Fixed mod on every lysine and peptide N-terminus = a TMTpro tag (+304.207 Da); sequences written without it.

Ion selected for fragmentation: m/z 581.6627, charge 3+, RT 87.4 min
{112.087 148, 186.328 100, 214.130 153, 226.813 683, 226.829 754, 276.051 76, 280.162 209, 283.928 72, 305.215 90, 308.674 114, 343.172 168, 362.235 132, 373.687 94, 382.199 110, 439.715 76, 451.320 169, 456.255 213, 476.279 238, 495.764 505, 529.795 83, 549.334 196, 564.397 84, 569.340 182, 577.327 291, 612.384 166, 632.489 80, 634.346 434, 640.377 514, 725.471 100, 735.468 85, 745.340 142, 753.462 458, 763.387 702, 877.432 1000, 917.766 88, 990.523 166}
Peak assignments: 877.432 b6; 763.387 b5; 640.377 y6; 753.462 y7; 634.346 b4; 577.327 b3; 476.279 b2; 456.255 y4; 549.334 a3; 569.340 y5; 343.172 y3; 990.523 b7; 214.130 y2-H2O; 112.087 imm R-NH3; 362.235 b1; 305.215 intact tag
Top candidate: GNTGENLLALLE[-18.0106]GR
Confidence in the match: low

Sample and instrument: The protease used was trypsin. MS/MS acquired on Orbitrap Fusion Lumos.